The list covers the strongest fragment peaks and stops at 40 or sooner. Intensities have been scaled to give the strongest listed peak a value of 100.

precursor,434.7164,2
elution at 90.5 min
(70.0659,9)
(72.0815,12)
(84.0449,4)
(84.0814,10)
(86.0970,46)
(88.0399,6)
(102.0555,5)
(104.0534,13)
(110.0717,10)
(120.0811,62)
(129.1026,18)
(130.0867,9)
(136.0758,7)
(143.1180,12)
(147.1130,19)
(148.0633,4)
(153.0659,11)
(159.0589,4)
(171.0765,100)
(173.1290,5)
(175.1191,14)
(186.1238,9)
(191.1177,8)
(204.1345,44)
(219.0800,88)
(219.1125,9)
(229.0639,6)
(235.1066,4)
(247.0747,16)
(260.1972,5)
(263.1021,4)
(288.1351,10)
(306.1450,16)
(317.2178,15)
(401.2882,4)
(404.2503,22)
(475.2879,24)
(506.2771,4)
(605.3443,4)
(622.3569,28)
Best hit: DMFASLGK
Certainty: near certain
Mods: none
Calculated mass: 867.4160 Da
Error: +2.5 ppm
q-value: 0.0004
Ion assignments: 147.1130 -> y1, 204.1345 -> y2, 317.2178 -> y3, 404.2503 -> y4, 475.2879 -> y5, 622.3569 -> y6, 247.0747 -> b2, 129.1026 -> y1-H2O, 130.0867 -> y1-NH3, 186.1238 -> y2-H2O, 229.0639 -> b2-H2O, 88.0399 -> a1, 219.0800 -> a2, 191.1177 -> internal FA-CO, 219.1125 -> internal FA, 288.1351 -> internal FAS-H2O, 306.1450 -> internal FAS, 84.0814 -> imm K-NH3, 86.0970 -> imm L/I, 104.0534 -> imm M, 120.0811 -> imm F

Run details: Species listed for the study: Caenorhabditis elegans and Homo sapiens. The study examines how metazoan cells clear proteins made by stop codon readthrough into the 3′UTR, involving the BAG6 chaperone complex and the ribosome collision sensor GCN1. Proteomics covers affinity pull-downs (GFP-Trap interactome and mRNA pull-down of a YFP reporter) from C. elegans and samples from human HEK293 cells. The sample was digested using trypsin. Peptides were fragmented with HCD and the spectra were recorded on Q Exactive HF.